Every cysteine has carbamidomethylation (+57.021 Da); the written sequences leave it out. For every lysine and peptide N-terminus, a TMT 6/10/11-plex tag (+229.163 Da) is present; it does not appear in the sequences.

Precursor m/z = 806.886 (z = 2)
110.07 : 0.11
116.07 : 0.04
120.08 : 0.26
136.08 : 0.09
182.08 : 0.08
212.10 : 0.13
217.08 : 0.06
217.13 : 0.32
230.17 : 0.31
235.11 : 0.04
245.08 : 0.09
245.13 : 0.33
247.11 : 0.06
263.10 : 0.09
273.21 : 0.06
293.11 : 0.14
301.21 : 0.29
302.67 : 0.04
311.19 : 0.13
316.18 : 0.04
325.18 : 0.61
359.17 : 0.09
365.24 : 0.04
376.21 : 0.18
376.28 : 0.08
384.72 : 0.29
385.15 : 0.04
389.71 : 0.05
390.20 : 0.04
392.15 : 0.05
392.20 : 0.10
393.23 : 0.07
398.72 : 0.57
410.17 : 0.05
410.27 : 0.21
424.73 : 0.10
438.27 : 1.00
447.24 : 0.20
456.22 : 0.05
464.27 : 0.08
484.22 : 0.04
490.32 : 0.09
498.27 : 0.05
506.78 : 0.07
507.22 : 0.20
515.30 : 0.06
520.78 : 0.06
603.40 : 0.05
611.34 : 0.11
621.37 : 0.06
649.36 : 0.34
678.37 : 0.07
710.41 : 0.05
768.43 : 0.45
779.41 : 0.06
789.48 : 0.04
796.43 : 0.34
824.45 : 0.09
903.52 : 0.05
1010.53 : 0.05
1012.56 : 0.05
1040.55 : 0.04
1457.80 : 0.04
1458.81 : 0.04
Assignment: AHPNFPFFDEY (near certain)
Modifications: only the fixed ones | Molecular formula: C76[13C]4H102N15[15N]O20 | Monoisotopic mass: 1611.7561 Da | Explained intensity: 70% | Bond coverage: 7 of 10 | From protein: Aldo-keto reductase family 1 member C18 (Akr1c18, Q8K023) | Taxon: Mus musculus
What each peak is: 438.27 b(2), 398.72 b(5)^2+, 768.43 a(5), 796.43 b(5), 649.36 b(4), 245.13 internal-FP, 217.13 internal-FP-28, 230.17 cleaved tag, 301.21 b(1), 120.08 imm(F), 410.27 a(2), 507.22 internal-PFFD, 447.24 b(6)^2+, 293.11 y(2)-18, 212.10 internal-PN, 110.07 imm(H), 392.20 internal-FPF, 263.10 internal-FD, 359.17 internal-PNF, 136.08 imm(Y), 245.08 internal-DE, 182.08 y(1), 273.21 a(1), 217.08 internal-DE-28, 520.78 b(7)^2+, 621.37 a(4), 389.71 b(5)-18^2+, 392.15 internal-FDE, 456.22 internal-PNFP, 410.17 internal-FFD, 1012.56 a(7), 1040.55 b(7), 235.11 internal-FD-28, 390.20 b(5)-17^2+

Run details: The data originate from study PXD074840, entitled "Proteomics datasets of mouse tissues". Biological source: Mus musculus. The sample: strain: C57BL/6N; sex: male and female mixed in TMT set. Digestion enzyme: trypsin. Instrument and fragmentation method: Orbitrap Exploris 240, HCD.